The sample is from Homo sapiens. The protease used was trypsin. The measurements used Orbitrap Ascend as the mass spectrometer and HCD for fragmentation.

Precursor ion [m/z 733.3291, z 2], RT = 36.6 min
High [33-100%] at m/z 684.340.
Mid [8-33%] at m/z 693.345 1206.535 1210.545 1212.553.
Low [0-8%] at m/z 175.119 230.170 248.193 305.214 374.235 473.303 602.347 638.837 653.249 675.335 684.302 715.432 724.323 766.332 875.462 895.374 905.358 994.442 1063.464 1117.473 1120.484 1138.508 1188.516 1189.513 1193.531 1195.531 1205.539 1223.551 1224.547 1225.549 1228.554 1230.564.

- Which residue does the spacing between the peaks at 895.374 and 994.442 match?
  The distance between the peaks is 99.068, which fits the residue mass of valine (V), 99.068.

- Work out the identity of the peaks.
  175.119 → y1
653.249 → y5
766.332 → y6
895.374 → y7
994.442 → y8
473.303 → b2-H3PO4
602.347 → b3-H3PO4
715.432 → b4-H3PO4
875.462 → b5-H3PO4
684.340 → precursor-H3PO4++
724.323 → precursor-H2O++
305.214 → tag ion

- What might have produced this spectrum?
  [TMTpro]-S[Phospho]VELC[Carbamidomethyl]C[Carbamidomethyl]ASR, near certain

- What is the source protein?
  Centrosomal protein of 170 kDa protein B (CEP170B, Q9Y4F5), residues 1199 to 1207.

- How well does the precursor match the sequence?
  m/z (calc) = 733.3286; error = +0.7 ppm.

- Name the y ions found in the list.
  y1, y5, y6, y7 and y8.